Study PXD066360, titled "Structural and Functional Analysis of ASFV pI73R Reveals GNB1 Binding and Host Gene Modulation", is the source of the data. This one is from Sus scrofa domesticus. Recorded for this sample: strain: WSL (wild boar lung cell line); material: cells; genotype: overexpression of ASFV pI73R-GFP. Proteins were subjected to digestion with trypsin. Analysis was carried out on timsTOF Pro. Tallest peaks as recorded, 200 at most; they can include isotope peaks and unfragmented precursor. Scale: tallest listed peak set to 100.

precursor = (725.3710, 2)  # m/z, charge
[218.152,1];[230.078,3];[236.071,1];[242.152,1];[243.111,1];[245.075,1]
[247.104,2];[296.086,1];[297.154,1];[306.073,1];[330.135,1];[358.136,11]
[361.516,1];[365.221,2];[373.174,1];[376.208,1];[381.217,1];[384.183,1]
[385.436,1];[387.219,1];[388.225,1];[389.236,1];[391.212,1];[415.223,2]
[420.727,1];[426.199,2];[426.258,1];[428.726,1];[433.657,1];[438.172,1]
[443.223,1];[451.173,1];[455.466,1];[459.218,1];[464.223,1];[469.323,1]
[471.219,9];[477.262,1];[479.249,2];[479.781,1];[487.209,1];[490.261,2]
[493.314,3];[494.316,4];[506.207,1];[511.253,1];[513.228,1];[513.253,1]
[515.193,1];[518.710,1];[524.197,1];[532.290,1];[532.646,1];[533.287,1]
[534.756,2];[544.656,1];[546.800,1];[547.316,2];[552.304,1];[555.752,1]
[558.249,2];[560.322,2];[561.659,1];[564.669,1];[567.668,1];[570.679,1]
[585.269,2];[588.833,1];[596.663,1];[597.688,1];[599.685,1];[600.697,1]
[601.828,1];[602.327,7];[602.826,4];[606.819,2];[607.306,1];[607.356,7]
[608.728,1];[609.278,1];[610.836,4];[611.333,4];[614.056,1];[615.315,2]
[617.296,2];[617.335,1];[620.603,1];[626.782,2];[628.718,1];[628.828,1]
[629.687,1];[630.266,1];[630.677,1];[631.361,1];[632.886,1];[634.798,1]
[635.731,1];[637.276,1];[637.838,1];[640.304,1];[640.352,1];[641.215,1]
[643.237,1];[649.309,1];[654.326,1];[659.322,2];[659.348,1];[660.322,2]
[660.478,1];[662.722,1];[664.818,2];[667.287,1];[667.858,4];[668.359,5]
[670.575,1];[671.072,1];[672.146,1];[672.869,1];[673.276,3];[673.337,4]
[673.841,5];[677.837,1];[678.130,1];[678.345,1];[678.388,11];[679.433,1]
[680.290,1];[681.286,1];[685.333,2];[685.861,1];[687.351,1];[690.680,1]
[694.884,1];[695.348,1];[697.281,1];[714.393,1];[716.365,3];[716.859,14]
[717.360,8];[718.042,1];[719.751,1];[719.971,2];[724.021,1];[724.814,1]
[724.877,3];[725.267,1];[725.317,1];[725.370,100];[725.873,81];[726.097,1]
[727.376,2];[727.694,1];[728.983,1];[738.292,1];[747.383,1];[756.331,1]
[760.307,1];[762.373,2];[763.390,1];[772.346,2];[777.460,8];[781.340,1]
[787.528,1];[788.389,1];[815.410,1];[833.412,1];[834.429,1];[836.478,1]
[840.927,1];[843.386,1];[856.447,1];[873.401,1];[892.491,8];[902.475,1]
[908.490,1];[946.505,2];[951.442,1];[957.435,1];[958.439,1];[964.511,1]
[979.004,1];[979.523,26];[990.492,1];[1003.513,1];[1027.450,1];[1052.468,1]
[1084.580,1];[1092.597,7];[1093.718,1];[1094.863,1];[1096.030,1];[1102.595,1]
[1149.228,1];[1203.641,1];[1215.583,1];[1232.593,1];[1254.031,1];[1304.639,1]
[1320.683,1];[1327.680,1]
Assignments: 218.15 (y(2)), 230.08 (b(2)), 243.11 (int(NQ)), 330.14 (a(3)), 358.14 (b(3)), 365.22 (y(3)), 373.17 (int(SDVA)), 389.24 (y(7)(2+)), 443.22 (a(4)), 471.22 (b(4)), 490.26 (y(9)(2+)), 493.31 (y(4)), 534.76 (b(10)-NH3(2+)), 546.80 (y(10)(2+)), 558.25 (b(5)), 601.83 (y(11)-H2O(2+)), 602.33 (y(11)-NH3(2+)), 602.83 (y(11)-NH3(2+) M+1), 607.36 (y(5)), 610.84 (y(11)(2+)), 611.33 (y(11)(2+) M+1), 659.35 (y(12)-NH3(2+)), 667.86 (y(12)(2+)), 668.36 (y(12)(2+) M+1), 673.28 (b(6)), 678.39 (y(6)), 716.37 (p-H2O(2+)), 716.86 (p-NH3(2+)), 717.36 (p-NH3(2+) M+1), 725.37 (p(2+)), 725.87 (p(2+) M+1), 772.35 (b(7)), 777.46 (y(7)), 843.39 (b(8)), 892.49 (y(8)), 957.44 (b(9)), 979.52 (y(9)), 1092.60 (y(10)), 1203.64 (y(11)-NH3), 1215.58 (b(11)-NH3), 1232.59 (b(11))
Proposed sequence: DNQLSDVANKFAK
Posterior probability: 99%
Lower-ranked matches: n/a
Mods: none; Theoretical neutral mass: 1448.7260 Da; Precursor error: +1.0 ppm